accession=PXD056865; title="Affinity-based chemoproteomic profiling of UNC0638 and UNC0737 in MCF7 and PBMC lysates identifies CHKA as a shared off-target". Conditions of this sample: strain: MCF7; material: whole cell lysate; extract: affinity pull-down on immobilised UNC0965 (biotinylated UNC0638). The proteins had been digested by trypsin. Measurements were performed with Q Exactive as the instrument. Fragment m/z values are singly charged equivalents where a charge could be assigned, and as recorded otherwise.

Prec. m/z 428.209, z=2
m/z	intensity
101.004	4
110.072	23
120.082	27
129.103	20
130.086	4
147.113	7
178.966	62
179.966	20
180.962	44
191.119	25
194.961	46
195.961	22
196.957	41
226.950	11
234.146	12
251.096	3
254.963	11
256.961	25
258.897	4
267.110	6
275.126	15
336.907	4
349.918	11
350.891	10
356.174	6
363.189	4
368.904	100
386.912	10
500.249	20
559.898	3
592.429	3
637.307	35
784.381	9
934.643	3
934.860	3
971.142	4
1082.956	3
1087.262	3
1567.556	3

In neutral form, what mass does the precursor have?
Using (m/z − 1.00728) × 2, the mass is 854.403 Da.

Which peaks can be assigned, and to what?
* 110.072 = immonium H
* 120.082 = immonium F
* 129.103 = y1-H2O
* 130.086 = y1-NH3
* 147.113 = y1
* 191.119 = a2
* 234.146 = y2
* 356.174 = b3
* 363.189 = y3
* 500.249 = y4
* 637.307 = y5
* 784.381 = y6

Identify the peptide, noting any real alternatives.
{"AFHHESK": "99%"}